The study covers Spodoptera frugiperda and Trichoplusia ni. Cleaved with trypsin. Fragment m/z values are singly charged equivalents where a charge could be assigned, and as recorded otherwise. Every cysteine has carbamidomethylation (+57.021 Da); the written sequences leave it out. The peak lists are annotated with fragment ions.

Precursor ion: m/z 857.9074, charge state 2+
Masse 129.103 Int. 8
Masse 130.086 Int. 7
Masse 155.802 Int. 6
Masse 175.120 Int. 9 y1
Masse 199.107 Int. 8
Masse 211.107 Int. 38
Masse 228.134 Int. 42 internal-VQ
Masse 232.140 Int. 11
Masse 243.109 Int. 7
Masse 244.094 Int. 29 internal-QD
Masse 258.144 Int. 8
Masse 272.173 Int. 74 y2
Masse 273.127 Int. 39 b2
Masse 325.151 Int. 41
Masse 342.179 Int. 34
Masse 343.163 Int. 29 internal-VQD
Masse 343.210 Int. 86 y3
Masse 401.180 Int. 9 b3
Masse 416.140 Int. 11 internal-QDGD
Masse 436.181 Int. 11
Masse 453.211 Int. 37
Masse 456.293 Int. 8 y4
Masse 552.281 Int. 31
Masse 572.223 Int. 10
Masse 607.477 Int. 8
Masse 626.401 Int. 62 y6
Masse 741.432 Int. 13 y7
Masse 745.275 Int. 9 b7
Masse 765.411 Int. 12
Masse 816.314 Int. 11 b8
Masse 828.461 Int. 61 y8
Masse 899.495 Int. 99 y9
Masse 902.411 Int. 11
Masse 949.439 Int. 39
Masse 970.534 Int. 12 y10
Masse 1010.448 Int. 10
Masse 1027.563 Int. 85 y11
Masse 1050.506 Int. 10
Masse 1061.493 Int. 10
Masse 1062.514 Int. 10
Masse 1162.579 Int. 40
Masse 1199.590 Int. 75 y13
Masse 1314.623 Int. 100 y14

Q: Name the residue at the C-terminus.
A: Arginine [R].

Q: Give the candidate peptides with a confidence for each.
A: [Acetyl]-MVQDGDGAASDGLIAPR
Estimated probability: 99%

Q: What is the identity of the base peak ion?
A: m/z 1314.623 is y14: the last 14 residues (DGDGAASDGLIAPR), charge 1+.

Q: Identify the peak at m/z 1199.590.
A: Peak m/z 1199.590 -> y13: the last 13 residues (GDGAASDGLIAPR), charge 1+.

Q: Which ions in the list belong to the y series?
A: y1, y2, y3, y4, y6, y7, y8, y9, y10, y11, y13 and y14.

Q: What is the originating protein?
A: Actin-associated protein FAM107A (LOC113502409, A0A7E5WGF1, Trichoplusia ni), residues 1 to 17.